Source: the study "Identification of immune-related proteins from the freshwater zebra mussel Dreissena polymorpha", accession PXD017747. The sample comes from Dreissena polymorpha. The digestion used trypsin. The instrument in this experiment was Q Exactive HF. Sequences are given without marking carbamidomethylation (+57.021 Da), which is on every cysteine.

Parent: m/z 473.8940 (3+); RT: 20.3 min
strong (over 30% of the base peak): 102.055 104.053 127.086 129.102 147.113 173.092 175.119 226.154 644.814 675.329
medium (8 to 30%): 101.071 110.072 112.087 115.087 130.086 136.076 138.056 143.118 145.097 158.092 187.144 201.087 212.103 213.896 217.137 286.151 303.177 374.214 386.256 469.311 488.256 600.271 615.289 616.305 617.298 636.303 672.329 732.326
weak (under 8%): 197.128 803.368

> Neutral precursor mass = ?
1418.660 Da; that is (m/z − 1.00728) times 3.

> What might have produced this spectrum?
MGLRTEDENAQR
Chance of being right: 99%

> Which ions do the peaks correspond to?
101.071 is imm. Q, 102.055 is imm. E, 104.053 is imm. M, 112.087 is imm. R-NH3, 158.092 is y1-NH3, 175.119 is y1, 286.151 is y2-NH3, 303.177 is y2, 374.214 is y3, 488.256 is y4, 600.271 is y5-NH3, 616.305 is y10++, 617.298 is y5, 636.303 is y11-NH3++, 644.814 is y11++, 732.326 is y6, 803.368 is b7

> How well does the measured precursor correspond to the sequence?
The calculated m/z is 473.8930, so the error is +2.1 ppm.

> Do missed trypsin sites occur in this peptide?
1 found, after R4.

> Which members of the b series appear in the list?
b7.

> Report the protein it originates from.
Staphylococcal nuclease domain-containing protein 1 (DPMN_051193, A0A9D4CJC2), residues 130 to 141.